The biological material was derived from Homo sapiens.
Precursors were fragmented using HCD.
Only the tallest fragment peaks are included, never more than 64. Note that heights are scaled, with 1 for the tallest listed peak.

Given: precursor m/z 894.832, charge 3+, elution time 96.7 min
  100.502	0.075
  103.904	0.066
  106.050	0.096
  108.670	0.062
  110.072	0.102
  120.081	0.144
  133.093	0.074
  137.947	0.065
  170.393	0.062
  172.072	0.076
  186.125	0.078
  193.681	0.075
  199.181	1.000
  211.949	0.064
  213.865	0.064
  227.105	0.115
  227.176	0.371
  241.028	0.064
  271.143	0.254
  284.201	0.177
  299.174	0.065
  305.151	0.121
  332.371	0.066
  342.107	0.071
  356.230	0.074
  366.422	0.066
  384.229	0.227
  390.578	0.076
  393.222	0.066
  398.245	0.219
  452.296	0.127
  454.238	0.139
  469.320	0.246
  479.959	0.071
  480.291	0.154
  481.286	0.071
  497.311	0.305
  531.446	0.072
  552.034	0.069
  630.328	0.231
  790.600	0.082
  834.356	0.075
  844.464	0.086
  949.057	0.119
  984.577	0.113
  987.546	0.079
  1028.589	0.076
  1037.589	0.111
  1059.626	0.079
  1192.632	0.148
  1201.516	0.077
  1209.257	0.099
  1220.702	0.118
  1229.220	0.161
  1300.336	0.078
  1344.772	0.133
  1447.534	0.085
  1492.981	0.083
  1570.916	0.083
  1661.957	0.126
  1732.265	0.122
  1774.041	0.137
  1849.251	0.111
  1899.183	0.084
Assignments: 106.05 y1 | 305.15 y3 | 987.55 y18(2+) | 227.18 b2 | 284.20 b3 | 398.25 b4 | 497.31 b5 | 480.29 b5-NH3 | 199.18 a2 | 469.32 a5 | 271.14 internal-GNV | 299.17 internal-VQA | 384.23 internal-LGNV | 110.07 immonium H | 120.08 immonium F
Candidate: LLGNVLVTVLAIHFGKEFTPEVQAS
Match confidence: 0.90
Could also be: -
Mods: none; Molecular formula: C125H200N30O35; Backbone bonds with an ion: 7 of 24; Residues the ladder does not order: L6-V7, T8-V22, Q23-A24